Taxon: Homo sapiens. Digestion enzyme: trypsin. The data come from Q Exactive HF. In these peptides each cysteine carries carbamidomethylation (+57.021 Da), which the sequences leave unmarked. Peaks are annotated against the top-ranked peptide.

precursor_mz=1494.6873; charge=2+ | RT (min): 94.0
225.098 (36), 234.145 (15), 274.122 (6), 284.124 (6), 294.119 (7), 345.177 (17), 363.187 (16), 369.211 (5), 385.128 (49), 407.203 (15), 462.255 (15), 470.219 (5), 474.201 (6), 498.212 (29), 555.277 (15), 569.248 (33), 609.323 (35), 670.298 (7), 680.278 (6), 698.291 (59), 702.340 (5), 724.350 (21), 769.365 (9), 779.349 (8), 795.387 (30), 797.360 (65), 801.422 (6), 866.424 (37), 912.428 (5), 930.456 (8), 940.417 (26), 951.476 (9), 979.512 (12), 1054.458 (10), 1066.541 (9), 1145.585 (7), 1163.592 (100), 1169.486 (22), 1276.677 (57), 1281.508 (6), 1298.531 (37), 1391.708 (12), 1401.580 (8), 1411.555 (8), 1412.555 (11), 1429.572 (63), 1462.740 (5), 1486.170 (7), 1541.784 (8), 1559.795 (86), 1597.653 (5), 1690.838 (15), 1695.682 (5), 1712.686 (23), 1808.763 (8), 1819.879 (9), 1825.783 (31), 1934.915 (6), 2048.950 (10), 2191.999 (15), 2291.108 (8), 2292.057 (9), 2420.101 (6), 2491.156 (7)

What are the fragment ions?
234.145,y2 +SK
363.187,y3 +E
462.255,y4 +V
609.323,y5 +F
724.350,y6 +D
795.387,y7 +A
866.424,y8 +A
979.512,y9 +L
1066.541,y10 +S
1163.592,y11 +P
1276.677,y12 +L
1391.708,y13 +D
1462.740,y14 +A
1559.795,y15 +P
1690.838,y16 +M
1819.879,y17 +E
1934.915,y18 +D
2048.950,y19 +N
2191.999,y20 +E(+14.02)
2420.101,y22 +EV
2491.156,y23 +A
225.098,b2 +SH
385.128,b3 +C
498.212,b4 +I
569.248,b5 +A
698.291,b6 +E
797.360,b7 +V
940.417,b8 +E(+14.02)
1054.458,b9 +N
1169.486,b10 +D
1298.531,b11 +E
1429.572,b12 +M
1597.653,b14 +PA
1712.686,b15 +D
1825.783,b16 +L
345.177,y3-H2O
1145.585,y11-H2O
1541.784,y15-H2O
680.278,b6-H2O
779.349,b7-H2O
1281.508,b11-NH3
1411.555,b12-H2O
1412.555,b12-NH3
470.219,a4
670.298,a6
769.365,a7
912.428,a8
1401.580,a12
1486.170,parent-NH3(2+)
274.122,internal CI
284.124,internal PAD
369.211,internal PSLA
474.201,internal CIAE
555.277,internal PSLAAD

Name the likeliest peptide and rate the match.
SHCIAEVE(+14.02)NDEMPADLPSLAADFVESK
Confidence in the match: 90%
Next best: n/a